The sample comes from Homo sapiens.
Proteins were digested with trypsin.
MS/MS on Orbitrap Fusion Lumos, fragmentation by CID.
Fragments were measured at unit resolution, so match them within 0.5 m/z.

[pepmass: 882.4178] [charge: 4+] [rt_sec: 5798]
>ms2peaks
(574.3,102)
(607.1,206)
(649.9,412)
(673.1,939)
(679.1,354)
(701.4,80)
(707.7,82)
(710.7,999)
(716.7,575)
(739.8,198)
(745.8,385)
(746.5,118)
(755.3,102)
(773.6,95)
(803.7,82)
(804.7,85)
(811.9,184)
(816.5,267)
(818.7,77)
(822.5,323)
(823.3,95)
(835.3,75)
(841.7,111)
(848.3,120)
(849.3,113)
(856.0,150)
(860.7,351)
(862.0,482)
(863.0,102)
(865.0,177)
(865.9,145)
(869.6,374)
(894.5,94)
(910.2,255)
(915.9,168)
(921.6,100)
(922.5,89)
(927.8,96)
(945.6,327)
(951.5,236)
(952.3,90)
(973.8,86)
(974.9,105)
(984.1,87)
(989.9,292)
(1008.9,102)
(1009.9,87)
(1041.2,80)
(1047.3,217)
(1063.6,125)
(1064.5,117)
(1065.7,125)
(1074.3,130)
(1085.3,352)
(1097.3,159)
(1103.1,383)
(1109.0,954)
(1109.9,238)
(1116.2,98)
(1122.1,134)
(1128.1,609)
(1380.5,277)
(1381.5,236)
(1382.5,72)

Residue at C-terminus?
Glutamine [Q].

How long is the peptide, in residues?
Peptide length = 31 residues.

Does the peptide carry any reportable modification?
Yes, it carries a TMT 6/10/11-plex tag on the N-terminus.

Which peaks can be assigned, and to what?
848.3 y9, 1063.6 y11 +NT, 1380.5 y14 +STE, 803.7 b12++, 860.7 b13++ +N, 910.2 b14++ +V, 649.9 b15+++ +Q, 679.1 b16+++ +S, 1074.3 b17++ +I, 716.7 b17+++, 822.5 b20+++ +STE, 745.8 b11++ or b18+++, 1381.5 y14 iso1

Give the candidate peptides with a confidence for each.
[TMT6plex]-DLFLEHAHNLADNVQSISTENTTADGDNAGQ (prob. 99%)

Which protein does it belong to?
CCAAT/enhancer-binding protein gamma (CEBPG, P53567), residues 120 to 150.

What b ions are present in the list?
b12, b13, b14, b15, b16, b17 and b20.